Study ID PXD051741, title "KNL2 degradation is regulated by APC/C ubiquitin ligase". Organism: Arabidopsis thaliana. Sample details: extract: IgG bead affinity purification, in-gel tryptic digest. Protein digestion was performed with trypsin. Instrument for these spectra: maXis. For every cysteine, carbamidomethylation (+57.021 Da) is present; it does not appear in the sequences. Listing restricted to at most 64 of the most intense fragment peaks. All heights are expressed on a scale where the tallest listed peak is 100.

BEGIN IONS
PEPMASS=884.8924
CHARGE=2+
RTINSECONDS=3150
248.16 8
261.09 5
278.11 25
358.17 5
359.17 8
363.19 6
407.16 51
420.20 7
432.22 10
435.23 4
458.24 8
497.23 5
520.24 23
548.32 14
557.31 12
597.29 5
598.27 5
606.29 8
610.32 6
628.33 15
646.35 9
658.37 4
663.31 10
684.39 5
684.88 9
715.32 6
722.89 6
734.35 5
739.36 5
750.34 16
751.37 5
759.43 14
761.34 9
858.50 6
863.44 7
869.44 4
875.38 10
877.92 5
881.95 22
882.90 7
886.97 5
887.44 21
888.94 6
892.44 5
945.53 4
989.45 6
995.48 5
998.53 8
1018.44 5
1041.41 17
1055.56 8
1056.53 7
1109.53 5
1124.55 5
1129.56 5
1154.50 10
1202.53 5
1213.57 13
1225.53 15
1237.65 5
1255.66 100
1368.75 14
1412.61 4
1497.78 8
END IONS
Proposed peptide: AGQTWAIYDDMGGMPR [90%]
Chemical formula: C76H113N21O24S2
Theoretical neutral mass: 1767.7709 Da
Precursor mass error: -0.4 ppm
Explained intensity: 9%
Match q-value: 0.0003
Fragment assignments: b4 at 358.17, b6-H2O at 597.29, b6-NH3 at 598.27, b9-NH3 at 989.45, y9 at 1041.41, y10 at 1154.50, y11 at 1225.53